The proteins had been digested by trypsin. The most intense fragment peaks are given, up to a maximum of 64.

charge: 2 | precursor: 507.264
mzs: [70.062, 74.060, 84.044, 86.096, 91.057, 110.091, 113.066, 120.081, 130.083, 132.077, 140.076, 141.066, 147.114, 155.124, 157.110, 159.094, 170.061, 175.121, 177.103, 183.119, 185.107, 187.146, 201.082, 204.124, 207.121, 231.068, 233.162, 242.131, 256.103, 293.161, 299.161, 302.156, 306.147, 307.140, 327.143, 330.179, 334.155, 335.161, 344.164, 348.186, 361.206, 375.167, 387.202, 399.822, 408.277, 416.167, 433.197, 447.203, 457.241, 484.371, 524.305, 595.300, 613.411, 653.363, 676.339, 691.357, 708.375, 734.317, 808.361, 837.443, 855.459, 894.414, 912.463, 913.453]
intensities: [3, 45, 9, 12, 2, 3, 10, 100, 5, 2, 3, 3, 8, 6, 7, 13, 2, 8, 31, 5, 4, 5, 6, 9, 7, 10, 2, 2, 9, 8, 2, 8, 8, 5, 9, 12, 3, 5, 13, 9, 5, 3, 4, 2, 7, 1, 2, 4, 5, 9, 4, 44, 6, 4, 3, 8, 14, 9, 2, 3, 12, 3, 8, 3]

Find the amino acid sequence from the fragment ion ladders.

In neutral form, the 2+ precursor at m/z 507.264 has a mass of 1012.513 Da.

y ions, from the C-terminus, starting at water plus a proton (19.018):
y1 175.121: +156.103 = R
y2 361.206: +186.085 = W
y4 595.300: +234.094 = a gap (could be A + Y, or F + S, or H + P, in either order)
y5 708.375: +113.075 = L/I
y6 855.459: +147.084 = F
y7 912.463: +57.004 = G
Subtract the last y ion from the whole peptide (MH+): 101.06 = T

Sequence with mass gaps: TGFL<gap 234.094>WR. I and L are not distinguished.

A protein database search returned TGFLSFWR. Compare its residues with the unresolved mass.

234.094 Da is SF, whose residues add up to 234.100.
Peptide mass: 1012.513 Da (calculated).

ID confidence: 99%
What each peak is:
120.081: imm F
74.060: a1
595.300: y4
708.375: y5
344.164: y2-NH3
159.094: imm W
86.096: imm L/I
855.459: y6
691.357: y5-NH3
175.121: y1
306.147: b3
912.463: y7
157.110: y1-H2O
361.206: y2
141.066: b2-H2O
334.155: internal FW
913.453: y7 isotope
837.443: y6-H2O